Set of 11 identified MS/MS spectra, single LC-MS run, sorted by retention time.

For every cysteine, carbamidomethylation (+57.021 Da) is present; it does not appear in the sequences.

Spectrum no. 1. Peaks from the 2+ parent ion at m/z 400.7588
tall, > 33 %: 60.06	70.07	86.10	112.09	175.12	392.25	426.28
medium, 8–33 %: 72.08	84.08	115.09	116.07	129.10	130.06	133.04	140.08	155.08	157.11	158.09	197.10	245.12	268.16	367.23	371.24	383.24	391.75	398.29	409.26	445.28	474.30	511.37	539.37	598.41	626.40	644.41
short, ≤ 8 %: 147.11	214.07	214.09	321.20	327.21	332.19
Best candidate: RGIVISR
Reliability: 98%
Mods: none
Calculated mass: 799.5028 Da
Protein: Maltase (DPMN_083432, A0A9D3Y8W0)
Precursor neutral mass: 799.503 Da
Residues the ladder does not order: G2-I3
Labelled peaks:
ion	m/z
imm(V)	72.08
imm(L/I)	86.10
imm(R-NH3)	112.09
y1-H2O	157.11
y1-NH3	158.09
y1	175.12
b2-NH3	197.10
y2-NH3	245.12
b3	327.21
precursor-H2O 2+	391.75
precursor-NH3 2+	392.25
a4	398.29
b4-NH3	409.26
b4	426.28
y4	474.30
a5	511.37
b5	539.37
a6	598.41
b6	626.40
y6	644.41

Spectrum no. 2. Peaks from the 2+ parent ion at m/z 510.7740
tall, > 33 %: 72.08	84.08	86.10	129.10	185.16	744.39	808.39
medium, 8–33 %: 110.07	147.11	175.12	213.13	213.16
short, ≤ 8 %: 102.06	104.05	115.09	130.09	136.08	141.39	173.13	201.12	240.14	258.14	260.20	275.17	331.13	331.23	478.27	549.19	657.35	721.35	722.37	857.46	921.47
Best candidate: VLSNEM(ox)ALK
Reliability: 99%
Mods: oxidation on M6
Calculated mass: 1019.5321 Da
Protein: Uncharacterized protein (DPMN_081111, A0A9D3Y7F7)
Precursor neutral mass: 1019.533 Da
Residues the ladder does not order: N4-E5
Labelled peaks:
ion	m/z
imm(V)	72.08
imm(K-NH3)	84.08
imm(L/I)	86.10
imm(E)	102.06
imm(M)	104.05
y1-H2O	129.10
y1-NH3	130.09
y1	147.11
LS-CO internal	173.13
a2	185.16
LS internal	201.12
b2	213.16
y2	260.20
SNE internal	331.13
y3	331.23
y4	478.27
y6-CH4SO	657.35
y6	721.35
y7-CH4SO	744.39
y7	808.39
y8	921.47

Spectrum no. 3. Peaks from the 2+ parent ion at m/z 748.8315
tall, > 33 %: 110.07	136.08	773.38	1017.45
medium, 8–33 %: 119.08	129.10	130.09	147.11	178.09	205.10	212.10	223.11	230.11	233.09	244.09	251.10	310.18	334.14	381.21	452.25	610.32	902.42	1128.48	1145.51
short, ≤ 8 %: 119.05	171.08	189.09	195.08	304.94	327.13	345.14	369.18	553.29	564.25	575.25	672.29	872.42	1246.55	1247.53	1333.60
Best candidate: YSTQDEYGTAAYK
Reliability: 99%
Mods: none
Calculated mass: 1495.6467 Da
Precursor neutral mass: 1495.648 Da
Residues the ladder does not order: none
Labelled peaks:
ion	m/z
y1-H2O	129.10
y1-NH3	130.09
imm(Y)	136.08
y1	147.11
ST-H2O internal	171.08
ST internal	189.09
TQ-H2O internal	212.10
a2	223.11
TQ internal	230.11
b2-H2O	233.09
QD internal	244.09
b2	251.10
y2	310.18
TQD-H2O internal	327.13
b3-H2O	334.14
TQD internal	345.14
y3	381.21
y4	452.25
y5	553.29
y10-H2O 2+	564.25
y6	610.32
y7	773.38
y8	902.42
y9	1017.45
y10-NH3	1128.48
y10	1145.51
y11	1246.55
y12	1333.60

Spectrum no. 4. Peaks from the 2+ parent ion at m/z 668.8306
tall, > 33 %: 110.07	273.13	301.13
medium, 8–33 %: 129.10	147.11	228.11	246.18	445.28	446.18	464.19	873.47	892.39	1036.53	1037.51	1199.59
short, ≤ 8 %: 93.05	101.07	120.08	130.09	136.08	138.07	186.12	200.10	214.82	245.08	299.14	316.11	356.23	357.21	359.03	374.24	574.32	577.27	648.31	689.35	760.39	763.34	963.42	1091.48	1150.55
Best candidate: HYYLADEAQVK
Reliability: 99%
Mods: none
Calculated mass: 1335.6459 Da
Protein: Phosphoglycerate mutase (DPMN_164016, A0A9D4ESX3)
Precursor neutral mass: 1335.647 Da
Residues the ladder does not order: none
Labelled peaks:
ion	m/z
imm(Q)	101.07
imm(H)	110.07
y1-H2O	129.10
y1-NH3	130.09
imm(Y)	136.08
y1	147.11
AQ internal	200.10
DE internal	245.08
y2	246.18
a2	273.13
b2	301.13
ADE internal	316.11
y3-H2O	356.23
y3-NH3	357.21
y3	374.24
y4	445.28
b3-H2O	446.18
b3	464.19
y5	574.32
b4	577.27
b5	648.31
y6	689.35
y7	760.39
b6	763.34
y8	873.47
b7	892.39
b8	963.42
y9	1036.53
b9	1091.48
y10	1199.59

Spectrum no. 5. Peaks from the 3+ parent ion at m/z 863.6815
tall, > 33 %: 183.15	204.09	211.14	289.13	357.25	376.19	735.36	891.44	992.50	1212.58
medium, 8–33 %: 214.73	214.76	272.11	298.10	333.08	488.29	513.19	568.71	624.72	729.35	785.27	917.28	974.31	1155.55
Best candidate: GDCKGGTCHCDEGYTGVSCMPLK
Reliability: 90%
Mods: only the fixed ones
Calculated mass: 2588.0222 Da
Precursor neutral mass: 2588.023 Da
Residues the ladder does not order: G1-C3, K4-D11, G16-V17, S18-C19, P21-K23
Labelled peaks:
ion	m/z
PL-CO internal	183.15
PL internal	211.14
CK internal	289.13
CH internal	298.10
b3	333.08
y3	357.25
y4	488.29
b11 2+	624.72
y6	735.36
y8	891.44
y9	992.50
y10	1155.55
y11	1212.58

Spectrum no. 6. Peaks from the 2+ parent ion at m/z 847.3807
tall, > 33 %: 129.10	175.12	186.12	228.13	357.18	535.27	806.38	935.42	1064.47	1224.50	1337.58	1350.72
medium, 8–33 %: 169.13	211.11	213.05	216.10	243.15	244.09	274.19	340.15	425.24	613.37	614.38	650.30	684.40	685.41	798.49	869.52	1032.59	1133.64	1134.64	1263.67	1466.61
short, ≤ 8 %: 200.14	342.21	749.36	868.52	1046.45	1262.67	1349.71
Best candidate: INELCEEGVDCSIR
Reliability: 99%
Mods: only the fixed ones
Calculated mass: 1692.7447 Da
Protein: Sushi, von Willebrand factor type A, EGF and pentraxin domain-containing protein 1 (DPMN_082738, A0A9D3Y9T2)
Precursor neutral mass: 1692.747 Da
Residues the ladder does not order: I1-N2, C11-I13
Labelled peaks:
ion	m/z
y1	175.12
a2	200.14
b2-NH3	211.11
NE-CO internal	216.10
b2	228.13
NE internal	244.09
b3-NH3	340.15
b3	357.18
y4	535.27
y5	650.30
y6	749.36
y7	806.38
y8	935.42
y9-H2O	1046.45
y9	1064.47
y10	1224.50
y11	1337.58
y12	1466.61

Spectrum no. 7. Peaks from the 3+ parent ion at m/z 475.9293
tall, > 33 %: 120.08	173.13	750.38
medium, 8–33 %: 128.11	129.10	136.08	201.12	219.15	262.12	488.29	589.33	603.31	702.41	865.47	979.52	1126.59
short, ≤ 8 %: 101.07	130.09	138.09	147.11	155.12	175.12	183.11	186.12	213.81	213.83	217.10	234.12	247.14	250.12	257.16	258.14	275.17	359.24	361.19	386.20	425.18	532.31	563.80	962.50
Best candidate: VTVFNYLGKEQK
Reliability: 99%
Mods: none
Calculated mass: 1424.7664 Da
Precursor neutral mass: 1424.766 Da
Residues the ladder does not order: V1-T2, K9-E10
Labelled peaks:
ion	m/z
imm(Q)	101.07
imm(F)	120.08
y1-H2O	129.10
y1-NH3	130.09
imm(Y)	136.08
y2 2+	138.09
y1	147.11
a2	173.13
b2-H2O	183.11
GK internal	186.12
b2	201.12
VF-CO internal	219.15
FN-CO internal	234.12
VF internal	247.14
y2-H2O	257.16
y2-NH3	258.14
FN internal	262.12
y2	275.17
VFN internal	361.19
y3-H2O	386.20
FNY internal	425.18
y4	532.31
y9 2+	563.80
y5	589.33
y6	702.41
y7	865.47
y8-NH3	962.50
y8	979.52
y9	1126.59

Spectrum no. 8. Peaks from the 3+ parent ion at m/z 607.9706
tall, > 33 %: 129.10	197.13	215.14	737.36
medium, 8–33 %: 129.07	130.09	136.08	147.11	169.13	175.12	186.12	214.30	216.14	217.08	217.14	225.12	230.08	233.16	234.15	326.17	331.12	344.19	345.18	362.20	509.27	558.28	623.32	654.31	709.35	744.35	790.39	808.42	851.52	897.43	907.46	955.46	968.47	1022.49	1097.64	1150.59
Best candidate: EITDNVKDAVNNFQSK
Reliability: 99%
Mods: none
Calculated mass: 1820.8905 Da
Protein: Apple domain-containing protein (DPMN_077592, A0A9D3YQX1)
Precursor neutral mass: 1820.890 Da
Residues the ladder does not order: E1-I2, T3-V6, A9-V10
Labelled peaks:
ion	m/z
y1-H2O	129.10
y1-NH3	130.09
y1	147.11
a2	215.14
y2-H2O	216.14
TD internal	217.08
b2-H2O	225.12
DN internal	230.08
y2	234.15
b3-H2O	326.17
TDN internal	331.12
y3-H2O	344.19
y3-NH3	345.18
y3	362.20
y4	509.27
y5	623.32
b6-H2O	654.31
y6	737.36
y14 2+	790.39
b8-H2O	897.43
y8	907.46
b9-H2O	968.47
y9	1022.49
y10	1150.59

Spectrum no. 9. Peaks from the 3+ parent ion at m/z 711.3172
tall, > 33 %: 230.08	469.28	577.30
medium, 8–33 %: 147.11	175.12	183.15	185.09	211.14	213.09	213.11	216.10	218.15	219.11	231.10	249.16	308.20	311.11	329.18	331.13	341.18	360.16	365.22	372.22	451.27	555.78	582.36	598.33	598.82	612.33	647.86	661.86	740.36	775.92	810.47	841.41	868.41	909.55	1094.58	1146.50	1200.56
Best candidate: YM(ox)TDNYKPDFTYPDFAK
Reliability: 99%
Mods: oxidation on M2
Calculated mass: 2130.9245 Da
Protein: alpha-L-fucosidase (DPMN_005268, A0A9D4MPY1)
Precursor neutral mass: 2130.930 Da
Residues the ladder does not order: Y1-M2, T3-K7, P8-F10, P13-D14
Labelled peaks:
ion	m/z
y1	147.11
y2	218.15
b2	311.11
TDN internal	331.13
KPD internal	341.18
PDF internal	360.16
y3	365.22
y5	577.30
y6	740.36
y7	841.41
y10	1200.56

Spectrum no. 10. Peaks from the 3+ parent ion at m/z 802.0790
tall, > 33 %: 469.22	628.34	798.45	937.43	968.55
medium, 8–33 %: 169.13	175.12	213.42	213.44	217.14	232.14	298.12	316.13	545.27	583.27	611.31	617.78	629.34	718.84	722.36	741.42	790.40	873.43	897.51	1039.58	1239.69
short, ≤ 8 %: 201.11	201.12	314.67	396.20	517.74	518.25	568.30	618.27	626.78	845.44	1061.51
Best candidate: HRLYYGM(ox)PMSLAAVGLPGLEGR
Reliability: 99%
Mods: oxidation on M7
Calculated mass: 2403.2191 Da
Protein: Uncharacterized protein (DPMN_108189, A0A9D4QKP6)
Precursor neutral mass: 2403.215 Da
Residues the ladder does not order: H1-G6, P17-E20
Labelled peaks:
ion	m/z
y1	175.12
SL internal	201.12
y2	232.14
PMS-H2O internal	298.12
y6 2+	314.67
PMS internal	316.13
b7 2+	469.22
b8 2+	517.74
b8 2+ isotope	518.25
b9 2+	583.27
y6-NH3	611.31
b10-H2O 2+	617.78
b10-NH3 2+	618.27
b10 2+	626.78
y6	628.34
b12 2+	718.84
y7	741.42
b6	790.40
y8	798.45
b7-CH4SO	873.43
y9	897.51
b7	937.43
y10	968.55
y11	1039.58
y13	1239.69

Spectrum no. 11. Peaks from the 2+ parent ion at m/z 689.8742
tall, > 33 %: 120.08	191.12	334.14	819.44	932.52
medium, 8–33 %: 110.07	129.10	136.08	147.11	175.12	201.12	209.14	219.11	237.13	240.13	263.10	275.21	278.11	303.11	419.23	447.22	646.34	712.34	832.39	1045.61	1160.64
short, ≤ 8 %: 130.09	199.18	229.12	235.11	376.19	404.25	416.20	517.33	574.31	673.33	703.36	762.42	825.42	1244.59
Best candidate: AFDILGNMLEKK
Reliability: 99%
Mods: none
Calculated mass: 1377.7326 Da
Precursor neutral mass: 1377.734 Da
Residues the ladder does not order: A1-F2, N7-M8
Labelled peaks:
ion	m/z
imm(F)	120.08
y1-H2O	129.10
y1-NH3	130.09
y1	147.11
a2	191.12
DI-CO internal	201.12
b2	219.11
DI internal	229.12
FD-CO internal	235.11
FD internal	263.10
y2	275.21
GNM internal	303.11
b3	334.14
FDI internal	376.19
y3	404.25
LGNM internal	416.20
a4	419.23
b4	447.22
y4	517.33
y6	762.42
y7	819.44
y8	932.52
y9	1045.61
y10	1160.64

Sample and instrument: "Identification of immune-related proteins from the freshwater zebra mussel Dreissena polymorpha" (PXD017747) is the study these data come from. In terms of species, the sample is from Dreissena polymorpha. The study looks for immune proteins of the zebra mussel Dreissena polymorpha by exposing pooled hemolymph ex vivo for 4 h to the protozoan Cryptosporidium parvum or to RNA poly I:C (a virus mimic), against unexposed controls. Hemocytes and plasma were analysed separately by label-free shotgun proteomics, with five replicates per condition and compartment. enzyme=trypsin. Tandem mass spectra were obtained on Q Exactive HF.